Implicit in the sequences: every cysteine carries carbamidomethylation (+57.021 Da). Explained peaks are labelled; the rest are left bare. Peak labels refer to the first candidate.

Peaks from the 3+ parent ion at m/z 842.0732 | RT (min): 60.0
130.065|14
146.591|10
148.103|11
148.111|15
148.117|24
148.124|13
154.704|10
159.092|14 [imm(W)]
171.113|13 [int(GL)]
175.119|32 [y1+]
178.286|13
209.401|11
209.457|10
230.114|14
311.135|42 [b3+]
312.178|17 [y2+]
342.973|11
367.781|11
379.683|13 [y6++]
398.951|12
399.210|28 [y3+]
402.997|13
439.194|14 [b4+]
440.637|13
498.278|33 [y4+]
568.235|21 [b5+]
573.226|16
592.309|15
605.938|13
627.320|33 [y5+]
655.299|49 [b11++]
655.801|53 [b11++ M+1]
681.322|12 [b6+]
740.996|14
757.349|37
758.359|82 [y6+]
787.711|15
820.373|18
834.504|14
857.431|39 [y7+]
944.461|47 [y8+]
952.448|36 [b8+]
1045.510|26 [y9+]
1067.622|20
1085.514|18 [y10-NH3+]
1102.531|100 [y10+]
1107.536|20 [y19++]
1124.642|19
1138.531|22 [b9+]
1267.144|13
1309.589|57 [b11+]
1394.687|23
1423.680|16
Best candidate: [Gln->pyro-Glu]-QAQQELRDWNGLGTSVMEVSHR (very strong)
Elemental formula: C106H166N34O36S
Calculated mass: 2523.1925 Da
Share of listed intensity explained: 65%
Bond coverage: 17 of 21
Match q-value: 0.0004
From protein: Phosphoserine aminotransferase (serC, Q8XEA7)
Location: 21-42
Neutral mass: 2523.198 Da
Residues the ladder does not order: Q1-Q3, R7-D8, N10-G11

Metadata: Sample species: Escherichia coli. Sample details: run type: fraction series; strain: K12; material: cells; treatment: photo-leucine labelling and in-cell UV crosslinking; dose: 0.75 mM photo-leucine; time: 22 h growth; medium: M9 minimal medium with 0.2% glucose; extract: membrane fraction, crosslinked peptides enriched by SCX and SEC; fraction: SCX20_SEC10. The digestion used trypsin. For these measurements the instrument was Orbitrap Fusion Lumos.